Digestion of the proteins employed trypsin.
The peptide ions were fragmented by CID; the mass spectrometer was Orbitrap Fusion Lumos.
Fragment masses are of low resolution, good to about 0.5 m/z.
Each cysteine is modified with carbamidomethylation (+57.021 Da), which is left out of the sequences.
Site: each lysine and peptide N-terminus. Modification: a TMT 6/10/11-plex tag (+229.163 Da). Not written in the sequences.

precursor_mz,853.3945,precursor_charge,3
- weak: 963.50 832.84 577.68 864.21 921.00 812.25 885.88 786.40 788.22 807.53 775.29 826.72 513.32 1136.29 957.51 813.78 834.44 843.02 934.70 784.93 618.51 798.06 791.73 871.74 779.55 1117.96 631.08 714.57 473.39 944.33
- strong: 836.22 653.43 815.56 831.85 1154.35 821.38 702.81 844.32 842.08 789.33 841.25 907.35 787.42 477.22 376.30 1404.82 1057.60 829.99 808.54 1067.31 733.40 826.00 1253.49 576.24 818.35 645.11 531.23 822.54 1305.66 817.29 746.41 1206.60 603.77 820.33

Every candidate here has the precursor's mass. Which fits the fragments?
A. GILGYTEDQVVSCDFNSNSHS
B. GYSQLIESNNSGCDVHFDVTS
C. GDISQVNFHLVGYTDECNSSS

Best fit: A
The counts of b and y ions that match are 16 for A, 2 for B and 4 for C.

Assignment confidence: firm
Labelled peaks:
653.43,b10(2+)
1154.35,y10
702.81,b11(2+)
789.33,y14-H2O(2+)
907.35,y8
1404.82,b11
1067.31,y9
733.40,b5
1253.49,y11
645.11,y6
531.23,y5
1305.66,b10
746.41,b12(2+)
1206.60,b9
963.50,b7
577.68,y10(2+)
775.29,y7-NH3
826.72,b13(2+)
513.32,b3
957.51,b15(2+)
834.44,b6